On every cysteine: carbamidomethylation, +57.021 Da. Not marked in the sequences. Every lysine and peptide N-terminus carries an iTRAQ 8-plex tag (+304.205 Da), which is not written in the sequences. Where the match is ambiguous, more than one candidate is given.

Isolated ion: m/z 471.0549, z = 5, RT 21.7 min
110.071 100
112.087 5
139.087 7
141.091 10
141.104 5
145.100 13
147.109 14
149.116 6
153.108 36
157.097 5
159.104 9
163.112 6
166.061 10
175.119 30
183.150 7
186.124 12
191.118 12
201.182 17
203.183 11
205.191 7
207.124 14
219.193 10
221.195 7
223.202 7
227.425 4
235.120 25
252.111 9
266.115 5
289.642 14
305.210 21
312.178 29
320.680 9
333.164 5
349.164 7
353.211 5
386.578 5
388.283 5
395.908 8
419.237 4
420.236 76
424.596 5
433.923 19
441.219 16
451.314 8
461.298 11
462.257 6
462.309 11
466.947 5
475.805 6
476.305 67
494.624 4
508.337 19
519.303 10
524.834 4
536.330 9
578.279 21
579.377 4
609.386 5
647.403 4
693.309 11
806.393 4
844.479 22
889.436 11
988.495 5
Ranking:
  DVKPHNVM(ox)IDHEHR (prob. 0.99)
Explained intensity: 56%
Bonds covered: 13 of 13
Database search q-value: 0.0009
Source protein: Casein kinase II subunit alpha (CSNK2A1, A0A8C2NMK7)
Residues: 248-261
Species: Capra hircus
Fragment annotation:
imm. H: 110.07
b1: 420.24
b3++: 476.31
y1: 175.12
y2: 312.18
PH internal: 235.12
y4: 578.28
tag ion: 305.21
b6+++: 433.92
y3: 441.22
PH-CO internal: 207.12
y4++: 289.64
y5: 693.31
b2: 519.30
b5+++: 395.91
PHN internal: 349.16
imm. R-NH3: 112.09
y8-CH4SO: 988.50
b7+++: 466.95
b4++: 524.83
y6: 806.39

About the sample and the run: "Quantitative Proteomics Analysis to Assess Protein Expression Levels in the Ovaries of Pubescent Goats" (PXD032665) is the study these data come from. The sample comes from Capra hircus. Cleaved with trypsin. Measured on Q Exactive HF.